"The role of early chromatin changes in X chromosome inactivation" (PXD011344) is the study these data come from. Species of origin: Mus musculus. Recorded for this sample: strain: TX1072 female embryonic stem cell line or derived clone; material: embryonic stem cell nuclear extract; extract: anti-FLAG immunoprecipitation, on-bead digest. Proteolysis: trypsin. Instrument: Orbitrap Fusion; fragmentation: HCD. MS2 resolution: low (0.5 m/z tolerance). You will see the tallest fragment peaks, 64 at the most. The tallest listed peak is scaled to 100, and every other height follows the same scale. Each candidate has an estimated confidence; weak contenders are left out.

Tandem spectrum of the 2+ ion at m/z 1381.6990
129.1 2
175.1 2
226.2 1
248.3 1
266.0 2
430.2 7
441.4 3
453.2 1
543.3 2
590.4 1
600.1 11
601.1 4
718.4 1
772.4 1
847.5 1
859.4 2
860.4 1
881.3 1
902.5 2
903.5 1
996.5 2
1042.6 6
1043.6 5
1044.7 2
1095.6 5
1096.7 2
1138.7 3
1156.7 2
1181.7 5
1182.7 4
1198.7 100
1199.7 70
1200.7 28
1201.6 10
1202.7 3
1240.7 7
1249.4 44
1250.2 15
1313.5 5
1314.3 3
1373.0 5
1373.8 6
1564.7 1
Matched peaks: 175.1 is y1 +R | 430.2 is y4 +PAS | 543.3 is y5 +L | 772.4 is y8 +GTA | 859.4 is y9 +S | 996.5 is y10 +H | 1095.6 is y11 +V | 1249.4 is y25²⁺ | 1313.5 is y26²⁺ +K | 266.0 is b2 +HK | 590.4 is b6 | 718.4 is b7 +Q | 847.5 is b8 +E | 860.4 is y9 isotope | 1096.7 is y11 isotope
Call: HKPGAVQETTFELGGDVHSGTALPASR (confidence 99%)
Matched intensity: 21%
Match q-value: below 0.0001
Measured neutral mass: 2761.383 Da
Order taken from the database: P3-V6, T9-D16, G20-A22, P24-S26